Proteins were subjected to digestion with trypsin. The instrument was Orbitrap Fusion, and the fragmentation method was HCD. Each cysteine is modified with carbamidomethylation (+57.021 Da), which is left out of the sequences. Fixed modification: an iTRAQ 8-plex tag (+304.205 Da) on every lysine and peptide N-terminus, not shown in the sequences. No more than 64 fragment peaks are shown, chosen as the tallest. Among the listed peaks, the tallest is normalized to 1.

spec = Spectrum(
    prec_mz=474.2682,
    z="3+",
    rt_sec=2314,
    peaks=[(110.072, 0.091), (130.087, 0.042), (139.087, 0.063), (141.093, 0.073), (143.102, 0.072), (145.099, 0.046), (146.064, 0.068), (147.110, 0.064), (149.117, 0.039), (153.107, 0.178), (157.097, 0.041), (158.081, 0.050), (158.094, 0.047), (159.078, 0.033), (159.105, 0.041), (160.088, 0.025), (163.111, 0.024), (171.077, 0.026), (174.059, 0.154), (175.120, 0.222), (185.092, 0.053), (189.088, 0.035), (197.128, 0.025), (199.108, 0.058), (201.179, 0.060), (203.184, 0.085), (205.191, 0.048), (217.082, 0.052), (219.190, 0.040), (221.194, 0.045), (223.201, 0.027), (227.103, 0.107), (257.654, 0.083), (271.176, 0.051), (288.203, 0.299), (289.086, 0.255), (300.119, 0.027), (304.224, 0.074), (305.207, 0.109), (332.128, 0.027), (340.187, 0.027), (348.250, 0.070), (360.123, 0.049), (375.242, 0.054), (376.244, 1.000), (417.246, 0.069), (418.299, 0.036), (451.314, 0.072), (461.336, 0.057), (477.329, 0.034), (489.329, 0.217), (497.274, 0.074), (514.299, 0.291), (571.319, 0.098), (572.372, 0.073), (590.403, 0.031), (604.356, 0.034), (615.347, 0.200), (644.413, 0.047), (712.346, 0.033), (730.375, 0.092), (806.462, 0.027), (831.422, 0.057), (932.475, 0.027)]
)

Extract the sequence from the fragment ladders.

The precursor ion at m/z 474.2682 carries charge 3+, so its neutral mass is 1419.783 Da.

From the C-terminus, the y series, with water plus one proton (19.018) as its origin:
y1 175.120: +156.102 = R
y2 288.203: +113.083 = L/I
y3 417.246: +129.043 = E
y4 514.299: +97.053 = P
y5 615.347: +101.048 = T
y6 730.375: +115.028 = D
y7 831.422: +101.047 = T
y8 932.475: +101.053 = T
Mass difference, last y ion to MH+: 488.32 = possibly A + L/I, after taking off the terminal +304.21

These singly charged ions give only part of the sequence: (488.32 Da)TTDTPELR. Mass does not tell L from I, so L stands for either.

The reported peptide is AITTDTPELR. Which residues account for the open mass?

488.32 Da is [iTRAQ8plex]-AI, whose residues add up to 488.327.
Peptide mass: 1419.788 Da (calculated).

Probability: 99%
Assigned peaks: 288.203 is y2; 514.299 is y4; 175.120 is y1; 615.347 is y5; 227.103 is PE internal; 730.375 is y6; 257.654 is y4^2; 497.274 is y4-NH3; 572.372 is b3-H2O; 417.246 is y3; 199.108 is TP internal; 831.422 is y7; 461.336 is a2; 217.082 is TD internal; 271.176 is y2-NH3; 158.094 is y1-NH3; 189.088 is TD-CO internal; 806.462 is b5; 932.475 is y8; 340.187 is PEL internal